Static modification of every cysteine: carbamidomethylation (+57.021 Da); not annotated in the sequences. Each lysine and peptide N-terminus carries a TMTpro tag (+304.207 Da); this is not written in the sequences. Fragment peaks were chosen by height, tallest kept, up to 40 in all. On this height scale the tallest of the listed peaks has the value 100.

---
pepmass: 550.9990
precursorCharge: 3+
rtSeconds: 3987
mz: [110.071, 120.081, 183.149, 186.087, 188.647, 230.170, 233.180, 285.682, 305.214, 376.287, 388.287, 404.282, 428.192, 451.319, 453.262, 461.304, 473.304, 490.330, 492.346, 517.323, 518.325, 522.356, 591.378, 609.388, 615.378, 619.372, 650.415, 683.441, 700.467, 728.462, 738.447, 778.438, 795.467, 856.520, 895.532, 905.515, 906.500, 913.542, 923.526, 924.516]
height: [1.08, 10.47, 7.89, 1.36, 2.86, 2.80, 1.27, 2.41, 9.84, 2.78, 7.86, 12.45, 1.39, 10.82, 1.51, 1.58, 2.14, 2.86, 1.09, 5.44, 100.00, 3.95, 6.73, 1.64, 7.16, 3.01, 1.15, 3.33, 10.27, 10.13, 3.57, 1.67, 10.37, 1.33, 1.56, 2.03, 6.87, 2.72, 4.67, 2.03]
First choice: VNPIQGFS[Dehydrated]AK
How sure: 85%
Not ruled out: n/a
Elemental formula: C64[13C]14H125N15[15N]4O19 | Calculated mass: 1649.9750 Da | Error: +0.1 ppm | Intensity explained: 82% | Backbone bonds with an ion: 9 of 9 | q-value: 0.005 | Measured neutral mass: 1649.975 Da | Stretches of unproven order: none
Interpreted peaks: 518.325 b2, 404.282 b1, 451.319 y1, 120.081 immonium F, 795.467 y5, 700.467 a4, 728.462 b4, 305.214 whole tag, 615.378 b3, 906.500 y6-NH3, 591.378 y3, 923.526 y6, 522.356 y2, 738.447 y4, 490.330 a2, 376.287 a1, 913.542 b6, 905.515 y6-H2O, 778.438 y5-NH3, 895.532 b6-H2O, 453.262 y6-H2O(2+), 186.087 QG internal, 856.520 b5

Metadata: Organism(s): Rattus norvegicus. Experimental condition: material: hippocampus; time: young adult (8 weeks old at start); tmt mix: ethanol gavage and water gavage rats; fraction: 17. The digestion used trypsin. The experiment used Q Exactive HF as its mass spectrometer.